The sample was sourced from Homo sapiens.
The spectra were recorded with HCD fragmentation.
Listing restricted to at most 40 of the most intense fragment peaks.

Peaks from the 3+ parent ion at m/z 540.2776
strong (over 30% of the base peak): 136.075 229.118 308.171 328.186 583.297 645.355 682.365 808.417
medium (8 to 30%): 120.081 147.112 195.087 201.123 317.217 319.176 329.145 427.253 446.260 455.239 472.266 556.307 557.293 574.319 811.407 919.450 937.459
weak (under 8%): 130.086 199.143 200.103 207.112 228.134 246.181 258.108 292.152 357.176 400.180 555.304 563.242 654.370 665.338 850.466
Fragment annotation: 147.112 -> y1 +K; 246.181 -> y2 +V; 317.217 -> y3 +A; 446.260 -> y4 +E; 574.319 -> y5 +Q; 645.355 -> y6 +A; 808.417 -> y7 +Y; 937.459 -> y8 +E; 195.087 -> b2 +GH; 308.171 -> b3 +L; 455.239 -> b4 +F; 583.297 -> b5 +Q; 292.152 -> b5²⁺; 682.365 -> b6 +V; 811.407 -> b7 +E; 130.086 -> y1-NH3; 556.307 -> y5-H2O; 557.293 -> y5-NH3; 919.450 -> y8-H2O; 665.338 -> b6-NH3; 555.304 -> a5; 654.370 -> a6; 200.103 -> internal-AQ; 201.123 -> internal-VE-CO; 228.134 -> internal-QV; 229.118 -> internal-VE; 258.108 -> internal-QE; 329.145 -> internal-AQE; 357.176 -> internal-QVE; 400.180 -> internal-AQEA; 120.081 -> Imm-F; 136.075 -> Imm-Y
Possible peptides:
1. GHLFQVEYAQEAVK [secure, 99%]
Modified residues: none
Elemental formula: C74H111N19O22
Error: -2.6 ppm
Matched intensity: 77%
Cleavages seen: 12 of 13
Stretches of unproven order: G1-H2